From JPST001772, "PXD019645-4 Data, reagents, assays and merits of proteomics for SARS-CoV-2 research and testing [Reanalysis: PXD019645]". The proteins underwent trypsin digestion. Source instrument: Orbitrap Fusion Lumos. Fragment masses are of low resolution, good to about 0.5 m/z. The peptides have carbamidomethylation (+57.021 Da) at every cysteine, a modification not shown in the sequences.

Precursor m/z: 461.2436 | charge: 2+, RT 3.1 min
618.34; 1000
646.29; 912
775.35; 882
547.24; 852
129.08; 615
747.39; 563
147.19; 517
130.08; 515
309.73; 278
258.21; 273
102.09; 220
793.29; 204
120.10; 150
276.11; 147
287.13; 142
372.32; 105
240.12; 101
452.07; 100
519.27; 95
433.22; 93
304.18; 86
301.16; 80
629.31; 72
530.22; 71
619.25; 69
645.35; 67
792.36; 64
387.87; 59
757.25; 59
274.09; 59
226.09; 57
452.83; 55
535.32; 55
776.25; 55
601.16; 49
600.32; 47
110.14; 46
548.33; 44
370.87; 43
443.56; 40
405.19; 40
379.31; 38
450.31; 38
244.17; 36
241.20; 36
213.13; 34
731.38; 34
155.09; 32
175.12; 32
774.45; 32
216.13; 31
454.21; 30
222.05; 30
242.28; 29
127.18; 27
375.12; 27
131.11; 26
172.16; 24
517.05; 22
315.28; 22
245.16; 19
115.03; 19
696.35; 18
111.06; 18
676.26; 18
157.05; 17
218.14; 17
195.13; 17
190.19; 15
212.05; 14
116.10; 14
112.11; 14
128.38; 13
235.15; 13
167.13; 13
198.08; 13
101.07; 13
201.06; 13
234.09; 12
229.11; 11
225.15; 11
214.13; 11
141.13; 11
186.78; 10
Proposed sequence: FRENVEK, confident, 99%
Calculated mass: 920.4716 Da; Explained intensity: 65%; Cleavages seen: 6 of 6; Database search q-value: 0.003; Order not fixed by the main ion series: none
Explained peaks:
y5 618.34
b5 646.29
b6 775.35
b4 547.24
y1-H2O 129.08
y1 147.19
y5²⁺ 309.73
y2-H2O 258.21
y2 276.11
b2-NH3 287.13
p-H2O²⁺ 452.07
a4 519.27
b3 433.22
b2 304.18
b5-NH3 629.31
b4-NH3 530.22
y5 M+1 619.25
b6 M+1 776.25
y5-H2O 600.32
b4 M+1 548.33
a3 405.19
y6 774.45
y3 375.12